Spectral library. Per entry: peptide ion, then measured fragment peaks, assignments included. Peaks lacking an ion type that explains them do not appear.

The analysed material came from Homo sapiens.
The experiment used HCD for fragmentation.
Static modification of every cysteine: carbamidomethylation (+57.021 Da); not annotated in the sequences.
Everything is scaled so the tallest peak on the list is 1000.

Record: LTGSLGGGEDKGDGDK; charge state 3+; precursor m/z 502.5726
129.102 = 460 y1-H2O, 147.113 = 154 y1,
173.128 = 159 int(SL-CO), 187.144 = 588 a2,
201.123 = 120 int(SL), 215.139 = 314 b2,
246.108 = 172 y5 2+, 319.161 = 322 y3,
489.210 = 149 y10 2+, 491.208 = 164 y5,
517.723 = 835 y11 2+, 574.263 = 558 y12 2+,
617.777 = 230 y13 2+, 619.301 = 113 y6,
637.286 = 239 y14-H2O 2+, 646.291 = 1000 y14 2+,
687.808 = 148 y15-H2O 2+, 696.814 = 742 y15 2+,
734.329 = 177 y7, 920.397 = 112 y9,
977.421 = 270 y10, 1034.435 = 652 y11
Match probability: 0.99